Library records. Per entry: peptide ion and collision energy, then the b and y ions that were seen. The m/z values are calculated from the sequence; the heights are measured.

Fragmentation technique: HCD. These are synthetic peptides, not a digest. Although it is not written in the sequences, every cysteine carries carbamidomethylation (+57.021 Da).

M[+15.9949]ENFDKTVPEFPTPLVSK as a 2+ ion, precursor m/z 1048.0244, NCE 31
mz = 147.113 | height = 4 | id = y1
mz = 234.145 | height = 30 | id = y2
mz = 277.085 | height = 18 | id = b2
mz = 333.213 | height = 19 | id = y3
mz = 391.128 | height = 19 | id = b3
mz = 538.197 | height = 17 | id = b4
mz = 543.350 | height = 73 | id = y5
mz = 653.224 | height = 22 | id = b5
mz = 741.451 | height = 33 | id = y7
mz = 882.366 | height = 15 | id = b7
mz = 888.519 | height = 11 | id = y8
mz = 981.435 | height = 44 | id = b8
mz = 1114.614 | height = 100 | id = y10
mz = 1213.683 | height = 12 | id = y11
mz = 1314.730 | height = 14 | id = y12
mz = 1354.598 | height = 7 | id = b11
mz = 1442.825 | height = 5 | id = y13

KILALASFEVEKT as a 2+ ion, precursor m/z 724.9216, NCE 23
mz = 120.066 | height = 14 | id = y1
mz = 242.186 | height = 65 | id = b2
mz = 248.160 | height = 86 | id = y2
mz = 355.270 | height = 48 | id = b3
mz = 377.203 | height = 41 | id = y3
mz = 426.307 | height = 55 | id = b4
mz = 476.271 | height = 28 | id = y4
mz = 487.289 | height = 7 | id = b9^2+
mz = 536.824 | height = 3 | id = b10^2+
mz = 539.392 | height = 93 | id = b5
mz = 601.345 | height = 7 | id = b11^2+
mz = 605.314 | height = 21 | id = y5
mz = 610.429 | height = 65 | id = b6
mz = 665.392 | height = 79 | id = b12^2+
mz = 697.461 | height = 17 | id = b7
mz = 752.383 | height = 17 | id = y6
mz = 839.415 | height = 52 | id = y7
mz = 844.529 | height = 14 | id = b8
mz = 910.452 | height = 90 | id = y8
mz = 973.572 | height = 34 | id = b9
mz = 1023.536 | height = 52 | id = y9
mz = 1072.640 | height = 45 | id = b10
mz = 1094.573 | height = 62 | id = y10
mz = 1201.683 | height = 93 | id = b11
mz = 1207.657 | height = 100 | id = y11
mz = 1320.741 | height = 21 | id = y12

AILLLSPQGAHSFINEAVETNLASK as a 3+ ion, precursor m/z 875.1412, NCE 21
mz = 147.113 | height = 1 | id = y1
mz = 185.128 | height = 16 | id = b2
mz = 234.145 | height = 4 | id = y2
mz = 298.213 | height = 35 | id = b3
mz = 305.182 | height = 2 | id = y3
mz = 411.297 | height = 41 | id = b4
mz = 524.381 | height = 27 | id = b5
mz = 532.309 | height = 3 | id = y5
mz = 588.299 | height = 2 | id = y11^2+
mz = 611.413 | height = 18 | id = b6
mz = 633.357 | height = 6 | id = y6
mz = 644.841 | height = 2 | id = y12^2+
mz = 668.375 | height = 2 | id = b13^2+
mz = 724.917 | height = 3 | id = b14^2+
mz = 762.399 | height = 14 | id = y7
mz = 781.938 | height = 3 | id = b15^2+
mz = 830.420 | height = 2 | id = y15^2+
mz = 846.459 | height = 11 | id = b16^2+
mz = 861.468 | height = 14 | id = y8
mz = 865.939 | height = 2 | id = y16^2+
mz = 881.978 | height = 10 | id = b17^2+
mz = 894.450 | height = 4 | id = y17^2+
mz = 931.512 | height = 6 | id = b18^2+
mz = 932.505 | height = 10 | id = y9
mz = 958.479 | height = 1 | id = y18^2+
mz = 996.033 | height = 2 | id = b19^2+
mz = 1007.005 | height = 70 | id = y19^2+
mz = 1046.557 | height = 2 | id = b20^2+
mz = 1050.521 | height = 100 | id = y20^2+
mz = 1061.547 | height = 3 | id = y10
mz = 1107.063 | height = 68 | id = y21^2+
mz = 1160.121 | height = 2 | id = b22^2+
mz = 1163.605 | height = 27 | id = y22^2+
mz = 1175.590 | height = 5 | id = y11
mz = 1195.639 | height = 1 | id = b23^2+
mz = 1220.148 | height = 18 | id = y23^2+
mz = 1288.674 | height = 1 | id = y12
mz = 1335.742 | height = 1 | id = b13
mz = 1448.826 | height = 2 | id = b14

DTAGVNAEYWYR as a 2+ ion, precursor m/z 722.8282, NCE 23
mz = 175.119 | height = 8 | id = y1
mz = 217.082 | height = 16 | id = b2
mz = 288.119 | height = 7 | id = b3
mz = 338.182 | height = 18 | id = y2
mz = 345.140 | height = 57 | id = b4
mz = 444.209 | height = 35 | id = b5
mz = 501.227 | height = 3 | id = y7^2+
mz = 524.262 | height = 21 | id = y3
mz = 550.762 | height = 3 | id = y8^2+
mz = 558.252 | height = 6 | id = b6
mz = 579.272 | height = 3 | id = y9^2+
mz = 614.791 | height = 23 | id = y10^2+
mz = 629.289 | height = 8 | id = b7
mz = 665.315 | height = 2 | id = y11^2+
mz = 687.325 | height = 26 | id = y4
mz = 758.332 | height = 4 | id = b8
mz = 816.367 | height = 27 | id = y5
mz = 887.405 | height = 29 | id = y6
mz = 921.395 | height = 2 | id = b9
mz = 1001.448 | height = 100 | id = y7
mz = 1100.516 | height = 14 | id = y8
mz = 1107.474 | height = 2 | id = b10
mz = 1157.537 | height = 35 | id = y9
mz = 1228.575 | height = 11 | id = y10

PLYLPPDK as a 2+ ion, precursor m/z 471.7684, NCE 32
mz = 147.113 | height = 11 | id = y1
mz = 211.144 | height = 31 | id = b2
mz = 262.140 | height = 7 | id = y2
mz = 359.193 | height = 10 | id = y3
mz = 374.207 | height = 19 | id = b3
mz = 456.245 | height = 100 | id = y4
mz = 487.292 | height = 5 | id = b4
mz = 569.329 | height = 11 | id = y5
mz = 584.344 | height = 1 | id = b5
mz = 732.393 | height = 22 | id = y6
mz = 845.477 | height = 14 | id = y7

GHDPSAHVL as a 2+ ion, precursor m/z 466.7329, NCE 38
mz = 132.102 | height = 4 | id = y1
mz = 195.088 | height = 100 | id = b2
mz = 231.170 | height = 7 | id = y2
mz = 310.115 | height = 51 | id = b3
mz = 351.651 | height = 17 | id = b7^2+
mz = 368.229 | height = 13 | id = y3
mz = 407.167 | height = 1 | id = b4
mz = 439.266 | height = 3 | id = y4
mz = 494.199 | height = 3 | id = b5
mz = 526.298 | height = 1 | id = y5
mz = 565.237 | height = 50 | id = b6
mz = 623.351 | height = 13 | id = y6
mz = 702.295 | height = 8 | id = b7
mz = 738.378 | height = 2 | id = y7

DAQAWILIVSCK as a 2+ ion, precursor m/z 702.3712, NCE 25
mz = 147.113 | height = 4 | id = y1
mz = 187.071 | height = 17 | id = b2
mz = 307.143 | height = 10 | id = y2
mz = 315.130 | height = 50 | id = b3
mz = 386.167 | height = 59 | id = b4
mz = 394.175 | height = 52 | id = y3
mz = 493.244 | height = 42 | id = y4
mz = 572.246 | height = 29 | id = b5
mz = 606.328 | height = 34 | id = y5
mz = 609.339 | height = 12 | id = y10^2+
mz = 685.330 | height = 24 | id = b6
mz = 719.412 | height = 70 | id = y6
mz = 798.414 | height = 18 | id = b7
mz = 832.496 | height = 83 | id = y7
mz = 911.499 | height = 14 | id = b8
mz = 1010.567 | height = 7 | id = b9
mz = 1018.575 | height = 100 | id = y8
mz = 1089.613 | height = 68 | id = y9
mz = 1217.671 | height = 7 | id = y10